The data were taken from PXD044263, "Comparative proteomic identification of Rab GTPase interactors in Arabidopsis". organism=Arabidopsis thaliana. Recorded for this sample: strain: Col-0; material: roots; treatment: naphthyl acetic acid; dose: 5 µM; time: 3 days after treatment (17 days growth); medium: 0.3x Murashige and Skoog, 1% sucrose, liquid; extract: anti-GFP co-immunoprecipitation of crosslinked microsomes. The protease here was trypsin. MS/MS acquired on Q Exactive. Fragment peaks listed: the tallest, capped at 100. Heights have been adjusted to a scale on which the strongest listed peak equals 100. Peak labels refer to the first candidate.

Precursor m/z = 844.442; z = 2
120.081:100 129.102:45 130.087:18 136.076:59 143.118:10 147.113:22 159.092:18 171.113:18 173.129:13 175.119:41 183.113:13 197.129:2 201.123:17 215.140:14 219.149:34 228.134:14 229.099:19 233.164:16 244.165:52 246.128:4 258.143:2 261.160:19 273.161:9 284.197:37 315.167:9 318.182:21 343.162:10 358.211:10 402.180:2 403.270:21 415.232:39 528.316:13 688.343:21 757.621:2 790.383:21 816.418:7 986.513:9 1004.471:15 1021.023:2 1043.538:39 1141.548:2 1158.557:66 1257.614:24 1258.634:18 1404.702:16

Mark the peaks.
{"147.11": "y1", "244.17": "y2", "358.21": "y3", "415.23": "y4", "528.32": "y5", "688.34": "y6", "816.42": "y7", "986.51": "y9", "1043.54": "y10", "1158.56": "y11", "1257.61": "y12", "1404.70": "y13", "171.11": "b2", "284.20": "b3", "129.10": "y1-H2O", "130.09": "y1-NH3", "1141.55": "y11-NH3", "143.12": "a2", "228.13": "int GGL", "233.16": "int IF-CO", "261.16": "int IF", "318.18": "int GIF", "343.16": "int DGGL", "402.18": "int LQC[+57.0215]", "120.08": "F immonium"}

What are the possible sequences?
LGIFVDGGLQC[+57.0215]IGNPK (prob. 99%)

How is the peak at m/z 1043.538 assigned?
What appears at m/z 1043.538 is y10, namely the last 10 residues (GGLQCIGNPK), charge 1+.

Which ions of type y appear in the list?
y1, y2, y3, y4, y5, y6, y7, y9, y10, y11, y12 and y13.

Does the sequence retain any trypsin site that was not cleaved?
Zero missed sites.